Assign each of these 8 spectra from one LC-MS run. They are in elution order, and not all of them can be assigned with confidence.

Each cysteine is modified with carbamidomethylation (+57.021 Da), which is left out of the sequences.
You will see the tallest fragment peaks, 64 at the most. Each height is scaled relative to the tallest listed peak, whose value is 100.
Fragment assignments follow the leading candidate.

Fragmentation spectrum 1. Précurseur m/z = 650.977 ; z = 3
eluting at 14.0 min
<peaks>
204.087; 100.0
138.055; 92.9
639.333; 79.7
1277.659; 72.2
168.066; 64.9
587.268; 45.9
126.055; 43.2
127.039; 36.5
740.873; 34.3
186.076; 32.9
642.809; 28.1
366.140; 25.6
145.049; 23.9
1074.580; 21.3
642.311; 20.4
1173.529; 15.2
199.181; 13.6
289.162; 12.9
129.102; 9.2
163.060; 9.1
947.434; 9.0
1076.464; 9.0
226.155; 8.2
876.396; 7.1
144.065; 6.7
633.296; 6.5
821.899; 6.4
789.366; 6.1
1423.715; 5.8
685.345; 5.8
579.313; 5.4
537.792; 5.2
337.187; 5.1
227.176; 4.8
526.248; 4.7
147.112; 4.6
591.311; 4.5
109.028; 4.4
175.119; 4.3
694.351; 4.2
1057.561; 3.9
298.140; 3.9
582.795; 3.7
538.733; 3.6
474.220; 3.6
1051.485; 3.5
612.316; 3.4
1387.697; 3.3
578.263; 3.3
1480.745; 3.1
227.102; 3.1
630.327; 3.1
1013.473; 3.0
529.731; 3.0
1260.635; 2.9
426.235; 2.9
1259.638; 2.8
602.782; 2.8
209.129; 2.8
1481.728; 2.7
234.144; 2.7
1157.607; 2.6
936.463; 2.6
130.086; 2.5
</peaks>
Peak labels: y1-H2O = 129.102 | y1-NH3 = 130.086 | oxonium HexNAc fragment = 138.055 | oxonium HexNAc fragment = 144.065 | y1 = 147.112 | oxonium HexNAc-2H2O = 168.066 | oxonium HexNAc-H2O = 186.076 | a2 = 199.181 | oxonium HexNAc = 204.087 | b2 = 227.176 | oxonium HexHexNAc = 366.140 | Y0++ = 537.792 | Y1++ = 639.333 | Y2++ = 740.873 | Y3++ = 821.899 | Y0 = 1074.580 | Y1 = 1277.659 | Y1+Fuc = 1423.715 | Y2 = 1480.745
Top hit: LIDNNKTEK with an N-glycan of about 876 Da, composition not settled, highly likely
Neutral mass: 1949.909 Da

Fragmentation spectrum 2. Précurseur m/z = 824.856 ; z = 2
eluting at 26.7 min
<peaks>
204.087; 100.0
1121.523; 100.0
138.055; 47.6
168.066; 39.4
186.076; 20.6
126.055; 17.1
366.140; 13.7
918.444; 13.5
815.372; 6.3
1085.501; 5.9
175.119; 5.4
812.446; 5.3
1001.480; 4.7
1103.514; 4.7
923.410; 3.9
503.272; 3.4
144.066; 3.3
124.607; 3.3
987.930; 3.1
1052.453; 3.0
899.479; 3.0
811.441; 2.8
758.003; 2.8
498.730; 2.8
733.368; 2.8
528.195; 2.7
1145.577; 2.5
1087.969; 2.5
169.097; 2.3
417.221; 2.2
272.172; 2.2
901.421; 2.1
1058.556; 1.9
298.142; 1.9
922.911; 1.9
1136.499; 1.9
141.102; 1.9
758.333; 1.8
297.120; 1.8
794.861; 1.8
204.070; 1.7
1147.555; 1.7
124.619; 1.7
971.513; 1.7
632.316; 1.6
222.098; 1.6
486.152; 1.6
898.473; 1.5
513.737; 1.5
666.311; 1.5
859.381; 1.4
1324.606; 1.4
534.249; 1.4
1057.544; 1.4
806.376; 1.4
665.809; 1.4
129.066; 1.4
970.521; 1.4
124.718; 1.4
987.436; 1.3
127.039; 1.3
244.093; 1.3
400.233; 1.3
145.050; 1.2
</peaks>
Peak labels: oxonium HexNAc fragment = 138.055 | oxonium HexNAc fragment = 144.066 | oxonium HexNAc-2H2O = 168.066 | y1 = 175.119 | oxonium HexNAc-H2O = 186.076 | oxonium HexNAc = 204.087 | oxonium HexHexNAc = 366.140 | y4 = 503.272 | oxonium Hex2HexNAc = 528.195 | y5 = 632.316 | y6 = 733.368 | Y0 = 918.444 | Y1 = 1121.523 | Y2 = 1324.606
Top hit: N(HexNAc2Hex2)ATEAAWR, highly likely
Calculated monoisotopic mass: 1647.6999 Da; Neutral mass: 1647.697 Da

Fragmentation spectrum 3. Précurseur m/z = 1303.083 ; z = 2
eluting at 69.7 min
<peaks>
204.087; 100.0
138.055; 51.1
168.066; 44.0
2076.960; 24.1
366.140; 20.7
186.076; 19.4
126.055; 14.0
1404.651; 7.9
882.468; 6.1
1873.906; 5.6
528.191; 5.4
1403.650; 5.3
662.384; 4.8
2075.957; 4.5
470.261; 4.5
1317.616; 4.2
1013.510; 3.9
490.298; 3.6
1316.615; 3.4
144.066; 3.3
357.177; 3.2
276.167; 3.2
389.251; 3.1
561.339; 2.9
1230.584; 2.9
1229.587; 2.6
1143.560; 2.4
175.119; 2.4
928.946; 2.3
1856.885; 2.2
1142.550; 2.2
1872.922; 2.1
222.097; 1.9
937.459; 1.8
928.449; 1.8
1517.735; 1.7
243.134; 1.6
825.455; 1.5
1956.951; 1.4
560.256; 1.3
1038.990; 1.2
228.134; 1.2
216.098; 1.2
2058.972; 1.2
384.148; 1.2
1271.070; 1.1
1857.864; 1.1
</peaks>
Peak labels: -
Top hit: unassigned
Neutral mass: 2604.151 Da

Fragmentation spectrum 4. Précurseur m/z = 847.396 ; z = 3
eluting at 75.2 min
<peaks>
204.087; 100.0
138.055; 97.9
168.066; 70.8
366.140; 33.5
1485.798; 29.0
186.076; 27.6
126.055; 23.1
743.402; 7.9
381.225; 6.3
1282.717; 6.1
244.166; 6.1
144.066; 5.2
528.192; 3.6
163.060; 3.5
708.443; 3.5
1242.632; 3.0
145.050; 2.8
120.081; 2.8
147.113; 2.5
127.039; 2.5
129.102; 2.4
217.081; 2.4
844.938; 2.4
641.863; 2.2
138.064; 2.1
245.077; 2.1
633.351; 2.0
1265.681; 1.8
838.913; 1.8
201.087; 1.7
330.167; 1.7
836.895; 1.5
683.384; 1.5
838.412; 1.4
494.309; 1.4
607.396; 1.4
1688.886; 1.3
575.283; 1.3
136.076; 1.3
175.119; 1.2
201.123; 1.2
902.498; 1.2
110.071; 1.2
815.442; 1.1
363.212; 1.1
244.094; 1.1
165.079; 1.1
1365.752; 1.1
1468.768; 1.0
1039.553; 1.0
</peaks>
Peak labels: immonium H = 110.071 | immonium F = 120.081 | y1-H2O = 129.102 | oxonium HexNAc fragment = 138.055 | oxonium HexNAc fragment = 144.066 | y1 = 147.113 | oxonium HexNAc-2H2O = 168.066 | oxonium HexNAc-H2O = 186.076 | b2 = 201.087 | oxonium HexNAc = 204.087 | y2 = 244.166 | y3-H2O = 363.212 | oxonium HexHexNAc = 366.140 | y3 = 381.225 | y4 = 494.309 | oxonium Hex2HexNAc = 528.192 | b5 = 575.283 | y5 = 607.396 | Y0++ = 641.863 | y6 = 708.443 | Y1++ = 743.402 | Y2++ = 844.938 | b8 = 902.498 | b9 = 1039.553 | Y0 = 1282.717 | Y1 = 1485.798 | Y2 = 1688.886
Top hit: AEFN(HexNAc3Hex4)ITLIHPK, highly likely
Calculated monoisotopic mass: 2539.1575 Da; Neutral mass: 2539.166 Da

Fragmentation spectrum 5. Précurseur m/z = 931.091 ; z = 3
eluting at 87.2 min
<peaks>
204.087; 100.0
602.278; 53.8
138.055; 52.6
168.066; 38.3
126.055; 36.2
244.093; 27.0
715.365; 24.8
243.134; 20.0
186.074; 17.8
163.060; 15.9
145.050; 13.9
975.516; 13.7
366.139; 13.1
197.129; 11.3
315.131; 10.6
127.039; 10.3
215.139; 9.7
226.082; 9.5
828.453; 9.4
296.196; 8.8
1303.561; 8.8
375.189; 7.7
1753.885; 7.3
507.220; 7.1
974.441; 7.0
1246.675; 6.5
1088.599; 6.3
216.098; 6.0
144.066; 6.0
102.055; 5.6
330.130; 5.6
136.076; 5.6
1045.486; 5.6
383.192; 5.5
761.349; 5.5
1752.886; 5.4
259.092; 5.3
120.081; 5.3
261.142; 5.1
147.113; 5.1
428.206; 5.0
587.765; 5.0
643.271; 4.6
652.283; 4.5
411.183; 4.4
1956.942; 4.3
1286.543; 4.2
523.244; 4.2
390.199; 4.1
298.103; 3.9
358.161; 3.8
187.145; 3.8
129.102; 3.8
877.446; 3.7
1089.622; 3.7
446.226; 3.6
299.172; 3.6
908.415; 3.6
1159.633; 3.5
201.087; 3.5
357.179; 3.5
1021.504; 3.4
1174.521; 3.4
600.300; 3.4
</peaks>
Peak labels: -
Top hit: none found
Neutral mass: 2790.251 Da

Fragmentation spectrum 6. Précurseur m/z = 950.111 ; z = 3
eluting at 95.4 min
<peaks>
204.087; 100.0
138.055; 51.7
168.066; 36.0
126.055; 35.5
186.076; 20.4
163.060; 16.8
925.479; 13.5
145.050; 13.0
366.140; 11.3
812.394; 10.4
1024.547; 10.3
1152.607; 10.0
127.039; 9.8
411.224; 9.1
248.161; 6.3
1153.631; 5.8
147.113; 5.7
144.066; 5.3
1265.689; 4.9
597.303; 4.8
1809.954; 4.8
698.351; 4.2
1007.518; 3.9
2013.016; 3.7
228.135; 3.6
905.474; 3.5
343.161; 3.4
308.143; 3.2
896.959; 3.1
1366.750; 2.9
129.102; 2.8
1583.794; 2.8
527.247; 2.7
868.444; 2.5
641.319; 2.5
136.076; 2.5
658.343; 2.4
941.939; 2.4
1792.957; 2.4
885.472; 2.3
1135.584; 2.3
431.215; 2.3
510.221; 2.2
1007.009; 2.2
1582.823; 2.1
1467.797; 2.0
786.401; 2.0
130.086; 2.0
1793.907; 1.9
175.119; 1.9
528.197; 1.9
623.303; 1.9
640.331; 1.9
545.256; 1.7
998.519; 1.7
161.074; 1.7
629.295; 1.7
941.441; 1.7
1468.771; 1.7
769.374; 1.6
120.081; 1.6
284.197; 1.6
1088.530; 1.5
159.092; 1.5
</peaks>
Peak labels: y1-H2O = 129.102 | y1-NH3 = 130.086 | immonium Y = 136.076 | oxonium HexNAc fragment = 138.055 | oxonium HexNAc fragment = 144.066 | y1 = 147.113 | immonium W = 159.092 | oxonium HexNAc-2H2O = 168.066 | oxonium HexNAc-H2O = 186.076 | oxonium HexNAc = 204.087 | b2 = 228.135 | y2 = 248.161 | b3 = 343.161 | oxonium HexHexNAc = 366.140 | y3 = 411.224 | int(DTTL) = 431.215 | b5-H2O = 527.247 | oxonium Hex2HexNAc = 528.197 | b5 = 545.256 | y4 = 597.303 | b6-H2O = 640.331 | b6-NH3 = 641.319 | b6 = 658.343 | y5 = 698.351 | b7-NH3 = 769.374 | b7 = 786.401 | y6 = 812.394 | b8-NH3 = 868.444 | b8 = 885.472 | Y0++ = 905.474 | y7 = 925.479 | Y1++ = 1007.009 | y8-NH3 = 1007.518 | y8 = 1024.547 | y9-NH3 = 1135.584 | y9 = 1152.607 | y10 = 1265.689 | y11 = 1366.750 | y12 = 1467.797 | y13 = 1582.823 | Y0 = 1809.954 | Y1 = 2013.016
Top hit: LNDTTLQVLNTWYTK plus an N-glycan near 1038 Da; its composition is open, highly likely
Neutral mass: 2847.311 Da

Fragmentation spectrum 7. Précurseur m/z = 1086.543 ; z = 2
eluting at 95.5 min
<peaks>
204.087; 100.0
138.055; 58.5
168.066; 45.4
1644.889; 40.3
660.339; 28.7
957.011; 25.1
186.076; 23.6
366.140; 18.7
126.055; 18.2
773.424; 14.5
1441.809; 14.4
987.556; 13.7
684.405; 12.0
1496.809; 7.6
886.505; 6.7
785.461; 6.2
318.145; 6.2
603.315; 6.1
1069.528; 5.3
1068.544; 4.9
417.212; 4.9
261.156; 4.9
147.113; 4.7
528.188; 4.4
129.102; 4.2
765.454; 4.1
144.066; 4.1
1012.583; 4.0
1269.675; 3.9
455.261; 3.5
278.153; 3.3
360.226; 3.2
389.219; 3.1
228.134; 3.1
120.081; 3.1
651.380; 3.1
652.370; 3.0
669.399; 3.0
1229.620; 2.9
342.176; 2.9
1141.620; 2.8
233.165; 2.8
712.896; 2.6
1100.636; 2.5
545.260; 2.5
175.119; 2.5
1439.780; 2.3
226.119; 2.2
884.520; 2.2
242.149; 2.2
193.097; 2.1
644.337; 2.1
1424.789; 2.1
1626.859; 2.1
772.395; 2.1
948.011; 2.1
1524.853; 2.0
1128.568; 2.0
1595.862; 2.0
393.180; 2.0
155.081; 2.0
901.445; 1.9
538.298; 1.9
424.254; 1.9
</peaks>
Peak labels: y1-H2O = 129.102 | oxonium HexNAc fragment = 138.055 | oxonium HexNAc fragment = 144.066 | y1 = 147.113 | int(GP) = 155.081 | oxonium HexNAc-2H2O = 168.066 | oxonium HexNAc-H2O = 186.076 | oxonium HexNAc = 204.087 | b2 = 228.134 | y2 = 278.153 | b3 = 342.176 | oxonium HexHexNAc = 366.140 | y3 = 393.180 | b4 = 455.261 | oxonium Hex2HexNAc = 528.188 | b5-H2O = 538.298 | y5 = 603.315 | b6-H2O = 651.380 | b6-NH3 = 652.370 | y6 = 660.339 | b6 = 669.399 | b7-NH3 = 765.454 | y7 = 773.424 | y8 = 886.505 | y9 = 987.556 | y10 = 1100.636 | Y0 = 1441.809 | Y1 = 1644.889
Top hit: LNN(HexNAc2Hex2)ITIIGPLDMK, highly likely
Calculated monoisotopic mass: 2171.0654 Da; Neutral mass: 2171.071 Da

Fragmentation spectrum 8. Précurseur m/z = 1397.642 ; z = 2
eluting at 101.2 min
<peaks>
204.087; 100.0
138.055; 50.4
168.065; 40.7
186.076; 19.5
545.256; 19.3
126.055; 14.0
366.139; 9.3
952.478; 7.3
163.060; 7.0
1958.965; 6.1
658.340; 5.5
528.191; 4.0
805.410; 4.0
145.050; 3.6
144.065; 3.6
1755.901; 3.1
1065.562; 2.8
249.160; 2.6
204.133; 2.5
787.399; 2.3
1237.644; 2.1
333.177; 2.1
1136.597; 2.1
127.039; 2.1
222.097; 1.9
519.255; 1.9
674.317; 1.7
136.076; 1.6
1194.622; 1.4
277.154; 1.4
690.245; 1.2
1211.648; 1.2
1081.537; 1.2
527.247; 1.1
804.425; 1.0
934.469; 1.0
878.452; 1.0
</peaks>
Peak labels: immonium Y = 136.076 | oxonium HexNAc fragment = 138.055 | oxonium HexNAc fragment = 144.065 | oxonium HexNAc-2H2O = 168.065 | oxonium HexNAc-H2O = 186.076 | oxonium HexNAc = 204.087 | y2 = 204.133 | a2 = 249.160 | b2 = 277.154 | y3 = 333.177 | oxonium HexHexNAc = 366.139 | b5 = 519.255 | y5-H2O = 527.247 | oxonium Hex2HexNAc = 528.191 | y5 = 545.256 | y6 = 658.340 | b7-NH3 = 674.317 | b8-NH3 = 787.399 | b8 = 804.425 | y7 = 805.410 | Y0++ = 878.452 | b9-NH3 = 934.469 | y8 = 952.478 | y9 = 1065.562 | b10-NH3 = 1081.537 | y10 = 1136.597 | b11-NH3 = 1194.622 | b11 = 1211.648 | y11 = 1237.644 | Y0 = 1755.901 | Y1 = 1958.965
Top hit: YLGNATAIFFLPDEGK carrying about 1038 Da of N-glycan of unsettled composition, highly likely
Neutral mass: 2793.269 Da

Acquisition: The study covers Homo sapiens and Mus musculus. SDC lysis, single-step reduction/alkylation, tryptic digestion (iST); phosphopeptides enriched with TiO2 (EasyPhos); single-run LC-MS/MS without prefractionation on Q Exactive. Experimental condition: material: pancreatic islets. Enzymatic digestion was performed using trypsin. Fragmentation by HCD; spectra measured on Q Exactive.